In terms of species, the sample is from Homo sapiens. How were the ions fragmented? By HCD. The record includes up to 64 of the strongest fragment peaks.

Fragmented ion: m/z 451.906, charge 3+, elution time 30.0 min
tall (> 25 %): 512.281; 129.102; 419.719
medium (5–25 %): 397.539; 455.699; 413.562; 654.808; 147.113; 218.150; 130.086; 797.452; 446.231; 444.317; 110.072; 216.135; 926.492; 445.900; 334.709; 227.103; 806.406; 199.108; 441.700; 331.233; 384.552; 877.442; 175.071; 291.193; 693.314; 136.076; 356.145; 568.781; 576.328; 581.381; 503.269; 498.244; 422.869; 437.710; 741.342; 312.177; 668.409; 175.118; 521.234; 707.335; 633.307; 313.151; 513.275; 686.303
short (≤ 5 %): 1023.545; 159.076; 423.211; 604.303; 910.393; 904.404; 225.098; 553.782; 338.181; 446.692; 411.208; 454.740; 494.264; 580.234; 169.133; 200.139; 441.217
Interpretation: N[+0.9840]SKPEESHLLAK (high)
PTMs: deamidation on N1; Matched intensity: 73%; Backbone bonds with an ion: 11 of 11; Protein: Proenkephalin-A (PENK, P01210); Location: 87-98; Species: Homo sapiens; Residues the ladder does not order: none
Peaks accounted for:
* 110.072 = Imm-H
* 129.102 = y1-18
* 130.086 = y1-17
* 147.113 = y1
* 175.071 = a2
* 199.108 = internal PE-28
* 200.139 = y2-18
* 216.135 = internal SK
* 218.150 = y2
* 225.098 = internal SH
* 227.103 = internal PE
* 291.193 = y5^2+
* 313.151 = b3-18
* 331.233 = y3
* 334.709 = y6^2+
* 338.181 = internal SHL
* 356.145 = internal PEE
* 384.552 = y10^3+
* 413.562 = y11^3+
* 444.317 = y4
* 445.900 = p-18^3+
* 446.231 = p-17^3+
* 446.692 = b8-18^2+
* 454.740 = y8-18^2+
* 455.699 = b8^2+
* 503.269 = y9-18^2+
* 512.281 = y9^2+
* 568.781 = b10^2+
* 576.328 = y10^2+
* 580.234 = internal PEESH
* 581.381 = y5
* 604.303 = b11^2+
* 668.409 = y6
* 686.303 = b6
* 797.452 = y7
* 910.393 = b8
* 926.492 = y8
* 1023.545 = y9